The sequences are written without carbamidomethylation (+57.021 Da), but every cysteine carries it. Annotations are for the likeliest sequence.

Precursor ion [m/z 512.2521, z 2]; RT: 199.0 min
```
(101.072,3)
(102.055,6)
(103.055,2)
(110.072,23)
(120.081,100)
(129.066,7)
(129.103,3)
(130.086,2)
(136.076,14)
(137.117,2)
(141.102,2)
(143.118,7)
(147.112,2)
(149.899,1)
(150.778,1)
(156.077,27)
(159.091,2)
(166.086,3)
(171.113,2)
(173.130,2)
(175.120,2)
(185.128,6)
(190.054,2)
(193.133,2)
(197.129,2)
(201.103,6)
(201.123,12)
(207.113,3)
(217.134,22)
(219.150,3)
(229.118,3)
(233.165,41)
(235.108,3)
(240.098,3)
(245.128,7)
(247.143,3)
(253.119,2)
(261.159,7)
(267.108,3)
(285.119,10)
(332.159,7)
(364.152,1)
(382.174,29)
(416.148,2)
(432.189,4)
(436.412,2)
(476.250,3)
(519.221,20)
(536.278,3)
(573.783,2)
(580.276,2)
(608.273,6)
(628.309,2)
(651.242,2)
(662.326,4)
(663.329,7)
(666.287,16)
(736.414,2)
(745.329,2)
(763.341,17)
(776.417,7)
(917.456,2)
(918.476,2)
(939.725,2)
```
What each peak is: y(1) 156.077, y(2) 285.119, y(3) 432.189, y(4) 519.221, y(5) 666.287, y(6) 763.341, y(6)^2+ 382.174, b(2) 261.159, y(2)-H2O 267.108, y(6)-H2O 745.329, a(2) 233.165, int(FS-CO) 207.113, int(PF-CO) 217.134, int(FS) 235.108, int(PF) 245.128, int(PFS) 332.159, int(SFE) 364.152, int(PFSFE) 608.273, Imm-E 102.055, Imm-H 110.072, Imm-F 120.081
Likeliest peptide: FLPFSFEH (very high)
Modified residues: none
From protein: V-type proton ATPase 116 kDa subunit a 1 (ATP6V0A1, Q93050)
Residues: 822-829
Organism: Homo sapiens
Measured neutral mass: 1022.490 Da
Order taken from the database: F1-L2

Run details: Species: Homo sapiens. Sample conditions: material: formalin-fixed paraffin-embedded tumor tissue; clinical group: diffuse large B-cell lymphoma; mixed: patient tumor and super-SILAC cell line standard; extract: tryptic peptides, strong anion exchange fractionation. These are HCD spectra.